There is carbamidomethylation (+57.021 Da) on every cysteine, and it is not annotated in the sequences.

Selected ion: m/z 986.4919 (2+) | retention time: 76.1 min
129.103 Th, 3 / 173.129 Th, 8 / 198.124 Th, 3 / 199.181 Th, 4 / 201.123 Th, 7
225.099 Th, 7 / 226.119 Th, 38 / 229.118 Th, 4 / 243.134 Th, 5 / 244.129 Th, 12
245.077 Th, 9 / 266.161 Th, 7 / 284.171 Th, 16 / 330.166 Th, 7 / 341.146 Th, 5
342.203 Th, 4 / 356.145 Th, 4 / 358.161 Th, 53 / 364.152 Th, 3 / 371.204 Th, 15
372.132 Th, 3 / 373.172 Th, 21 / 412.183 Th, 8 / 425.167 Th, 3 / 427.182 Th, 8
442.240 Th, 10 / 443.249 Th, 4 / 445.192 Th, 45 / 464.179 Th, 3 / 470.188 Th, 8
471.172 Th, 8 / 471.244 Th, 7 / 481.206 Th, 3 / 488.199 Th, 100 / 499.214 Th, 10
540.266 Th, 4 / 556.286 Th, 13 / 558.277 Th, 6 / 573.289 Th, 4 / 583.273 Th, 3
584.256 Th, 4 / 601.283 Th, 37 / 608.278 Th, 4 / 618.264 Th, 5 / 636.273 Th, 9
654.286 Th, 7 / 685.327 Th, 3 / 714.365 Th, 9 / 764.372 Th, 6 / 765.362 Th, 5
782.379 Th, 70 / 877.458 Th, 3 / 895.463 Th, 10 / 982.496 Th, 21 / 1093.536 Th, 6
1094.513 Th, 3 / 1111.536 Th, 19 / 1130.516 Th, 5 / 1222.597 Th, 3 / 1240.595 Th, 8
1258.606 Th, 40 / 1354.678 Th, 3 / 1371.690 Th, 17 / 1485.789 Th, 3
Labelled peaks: y2 = 284.171, y3 = 371.204, y4 = 442.240, y5 = 556.286, y6 = 685.327, y7 = 782.379, y8 = 895.463, y9 = 982.496, y10 = 1111.536, y11 = 1258.606, y12 = 1371.690, b2 = 244.129, b3 = 373.172, b4 = 488.199, b5 = 601.283, b6 = 714.365, y1-H2O = 129.103, y2-H2O = 266.161, y7-H2O = 764.372, y8-H2O = 877.458, y10-H2O = 1093.536, y10-NH3 = 1094.513, y11-H2O = 1240.595, b2-H2O = 226.119, b4-H2O = 470.188, b5-H2O = 583.273, a5 = 573.289, internal SL-CO = 173.129, internal SL = 201.123, internal SH = 225.099, internal DL = 229.118, internal LE = 243.134, internal ED = 245.077, internal ESL = 330.166, internal PEN = 341.146, internal DLI = 342.203, internal LED = 358.161, internal FES = 364.152, internal PENA = 412.183, internal LEDL = 471.244, internal PENAS = 499.214, internal PENASH = 636.273
Peptide: (+43.01)-SLEDLIFESLPENASHK
Chance of being right: 90%
Modified residues: carbamylation on the N-terminus
Molecular formula: C86H134N22O31
Cleavages seen: 14 of 16
Source protein: Arginyl-tRNA--protein transferase 1 (ATE1, O95260)
Position in protein: 253-269
Organism: Homo sapiens
Order taken from the database: S1-L2, H16-K17

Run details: Origin (species): Homo sapiens. Conditions of this sample: clinical group: histologically normal; time: adult; material: CD4+ T cells; extract: basic reversed-phase peptide fractionation; method: basic reversed-phase fractionation, LTQ Orbitrap Elite; fraction: 10. The sample was digested using trypsin. The experiment used HCD for fragmentation.